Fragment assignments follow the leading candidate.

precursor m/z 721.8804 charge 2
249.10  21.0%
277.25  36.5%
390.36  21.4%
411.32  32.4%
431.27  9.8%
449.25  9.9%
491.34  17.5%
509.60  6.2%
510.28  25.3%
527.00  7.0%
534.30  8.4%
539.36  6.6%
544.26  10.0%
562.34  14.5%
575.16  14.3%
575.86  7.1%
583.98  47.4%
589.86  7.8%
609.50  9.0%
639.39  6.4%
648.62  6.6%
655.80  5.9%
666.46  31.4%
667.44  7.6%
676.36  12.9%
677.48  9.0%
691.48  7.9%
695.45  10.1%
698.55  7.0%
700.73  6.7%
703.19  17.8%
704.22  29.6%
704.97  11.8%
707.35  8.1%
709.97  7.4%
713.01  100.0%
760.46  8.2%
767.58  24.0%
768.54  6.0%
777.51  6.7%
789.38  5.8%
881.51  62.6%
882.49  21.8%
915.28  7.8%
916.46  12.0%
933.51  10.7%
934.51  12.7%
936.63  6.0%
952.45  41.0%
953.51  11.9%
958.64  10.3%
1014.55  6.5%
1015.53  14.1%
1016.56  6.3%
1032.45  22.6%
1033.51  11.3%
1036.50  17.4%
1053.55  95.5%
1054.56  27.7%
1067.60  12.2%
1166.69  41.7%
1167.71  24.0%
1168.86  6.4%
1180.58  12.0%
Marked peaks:
411.32: y3 +TYK
510.28: y4 +V
609.50: y5 +V
666.46: y6 +G
767.58: y7 +T
881.51: y8 +N
952.45: y9 +A
1053.55: y10 +T
1166.69: y11 +I
583.98: y11(2+)
277.25: b2 +FE
390.36: b3 +I
491.34: b4 +T
562.34: b5 +A
676.36: b6 +N
777.51: b7 +T
933.51: b9 +GV
1032.45: b10 +V
934.51: y9-18
1036.50: y10-17
639.39: y12-18(2+)
544.26: b5-18
760.46: b7-17
916.46: b9-17
1014.55: b10-18
1015.53: b10-17
249.10: a2
534.30: a5
713.01: p-18(2+)
667.44: y6 13C
768.54: y7 13C
882.49: y8 13C
953.51: y9 13C
1016.56: b10-17 13C
1033.51: b10 13C
1054.56: y10 13C
1167.71: y11 13C
Proposed peptide: FEITANTGVVTYK
Assignment confidence: almost certain, 99%
Close rivals: nothing close
Mods: none; Chemical formula: C66H103N15O21; Calculated monoisotopic mass: 1441.7453 Da; Mass error: +0.7 ppm; Share of listed intensity explained: 78%; Bond coverage: 9 of 12; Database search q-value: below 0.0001; Precursor neutral mass: 1441.746 Da

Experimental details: The study's record names Bathymodiolus thermophilus and Bathymodiolus azoricus. enzyme=trypsin. The fragment scans are low resolution (about ±0.5 m/z).